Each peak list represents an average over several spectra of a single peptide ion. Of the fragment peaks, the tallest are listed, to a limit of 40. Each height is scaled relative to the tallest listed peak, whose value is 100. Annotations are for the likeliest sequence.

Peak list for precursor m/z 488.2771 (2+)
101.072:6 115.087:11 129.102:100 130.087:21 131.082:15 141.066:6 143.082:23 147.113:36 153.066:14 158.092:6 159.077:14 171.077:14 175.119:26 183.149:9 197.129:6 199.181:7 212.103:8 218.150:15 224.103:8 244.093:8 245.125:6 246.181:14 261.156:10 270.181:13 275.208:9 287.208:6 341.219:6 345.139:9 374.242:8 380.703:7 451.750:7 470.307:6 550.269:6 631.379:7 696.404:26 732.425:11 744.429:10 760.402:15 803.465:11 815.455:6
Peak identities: 147.113 is y1 +K, 275.208 is y2 +K, 631.379 is y5 +DQL, 732.425 is y6 +T, 803.465 is y7 +A, 129.102 is y1-18, 130.087 is y1-17, 101.072 is immonium Q
Likeliest peptide: AS[Methyl]ATDQLKK (0.99)
Modifications: methylation on S2 | Chemical formula: C41H74N12O15 | Matched intensity: 37% | Cleavages seen: 5 of 8 | Protein match: ATP synthase subunit b (atpF, P0ABA0) | Residues: 59-67 | Species: Escherichia coli

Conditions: Organism: Escherichia coli. Precursor fragmentation: HCD.